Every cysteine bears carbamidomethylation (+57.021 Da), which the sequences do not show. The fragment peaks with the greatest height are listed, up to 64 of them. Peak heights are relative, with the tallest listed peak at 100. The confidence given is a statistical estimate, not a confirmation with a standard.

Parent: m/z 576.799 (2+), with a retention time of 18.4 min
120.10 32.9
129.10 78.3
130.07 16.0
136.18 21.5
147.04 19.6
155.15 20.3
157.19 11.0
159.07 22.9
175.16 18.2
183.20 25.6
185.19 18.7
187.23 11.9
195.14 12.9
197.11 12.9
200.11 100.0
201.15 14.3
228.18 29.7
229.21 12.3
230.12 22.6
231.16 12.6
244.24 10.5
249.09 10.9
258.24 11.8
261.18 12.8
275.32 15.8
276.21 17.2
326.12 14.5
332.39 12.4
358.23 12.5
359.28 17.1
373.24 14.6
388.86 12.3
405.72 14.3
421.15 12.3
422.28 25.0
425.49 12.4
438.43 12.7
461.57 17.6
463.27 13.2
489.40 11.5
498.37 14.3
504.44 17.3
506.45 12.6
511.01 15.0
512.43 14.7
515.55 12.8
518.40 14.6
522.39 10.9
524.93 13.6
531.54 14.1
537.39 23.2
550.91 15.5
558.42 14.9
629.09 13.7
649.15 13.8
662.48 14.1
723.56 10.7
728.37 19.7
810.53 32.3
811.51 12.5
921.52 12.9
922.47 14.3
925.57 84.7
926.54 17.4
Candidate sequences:
- NLDSSVDFKK: 99%
PTMs: none
Calculated mass: 1151.5823 Da
Intensity explained: 42%
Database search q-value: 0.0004
From protein: Asparagine--tRNA ligase (asnS, P57441)
Location: 190-199
Neutral mass: 1151.583 Da
Order taken from the database: N1-L2, S5-V6
Fragment annotation: imm F = 120.10; y1-H2O = 129.10; y1 = 147.04; a2 = 200.11; b2 = 228.18; y2-NH3 = 258.24; y2 = 275.32; b3-NH3 = 326.12; y3 = 422.28; y8++ = 463.27; y4 = 537.39; y6 = 723.56; y7 = 810.53; y7 M+1 = 811.51; y8 = 925.57; y8 M+1 = 926.54

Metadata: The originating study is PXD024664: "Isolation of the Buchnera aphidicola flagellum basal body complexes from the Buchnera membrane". The sample analysed here came from Buchnera aphidicola str. APS (Acyrthosiphon pisum). The proteins were cleaved with trypsin. The spectra were recorded on Orbitrap Fusion. Fragment masses are of low resolution, good to about 0.5 m/z.